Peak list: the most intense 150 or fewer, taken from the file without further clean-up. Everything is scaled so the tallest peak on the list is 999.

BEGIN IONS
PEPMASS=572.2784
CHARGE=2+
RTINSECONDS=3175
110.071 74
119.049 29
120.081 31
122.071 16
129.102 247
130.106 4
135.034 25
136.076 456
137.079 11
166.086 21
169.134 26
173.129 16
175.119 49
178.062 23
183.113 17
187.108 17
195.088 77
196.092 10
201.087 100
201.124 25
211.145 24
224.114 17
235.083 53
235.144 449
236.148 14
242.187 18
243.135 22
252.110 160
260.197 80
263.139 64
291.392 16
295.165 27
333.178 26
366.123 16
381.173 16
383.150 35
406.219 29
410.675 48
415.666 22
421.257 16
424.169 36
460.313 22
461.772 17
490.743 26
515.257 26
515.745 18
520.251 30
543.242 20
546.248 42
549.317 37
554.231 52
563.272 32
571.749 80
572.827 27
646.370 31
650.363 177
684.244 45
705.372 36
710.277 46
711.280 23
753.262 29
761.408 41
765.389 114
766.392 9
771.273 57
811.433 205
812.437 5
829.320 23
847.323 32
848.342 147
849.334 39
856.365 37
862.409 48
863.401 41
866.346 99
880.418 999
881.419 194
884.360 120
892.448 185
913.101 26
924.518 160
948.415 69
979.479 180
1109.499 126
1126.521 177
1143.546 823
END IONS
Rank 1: NHMDGESLKL (99%)
Modified residues: none | Molecular formula: C47H78N14O17S | Error: +2.8 ppm | Share of listed intensity explained: 27% | Cleavages seen: 6 of 9 | Protein's organism: Homo sapiens | Precursor neutral mass: 1142.542 Da
Ions assigned: immonium H at 110.071; a_2 at 224.114; b_2-NH3 at 235.083; y_2-H2O at 242.187; b_2 at 252.110; y_2 at 260.197; b_3-NH3 at 366.123; b_3 at 383.150; y_4 at 460.313; y_9^2 at 515.257; p-H2O^2 at 563.272; b_6 at 684.244; b_7-H2O at 753.262; y_7 at 761.408; b_7 at 771.273; a_8 at 856.365; b_8-H2O at 866.346; b_8 at 884.360; y_8 at 892.448; p at 1143.546

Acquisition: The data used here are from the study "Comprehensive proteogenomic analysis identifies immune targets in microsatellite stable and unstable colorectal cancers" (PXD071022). The sample originates from Homo sapiens. Sample conditions: material: primary tumor tissue (colon); clinical group: colorectal adenocarcinoma; extract: HLA class I peptides (W6/32 immunoprecipitation). Protease digestion: not performed. Note that the instrument was Orbitrap Ascend.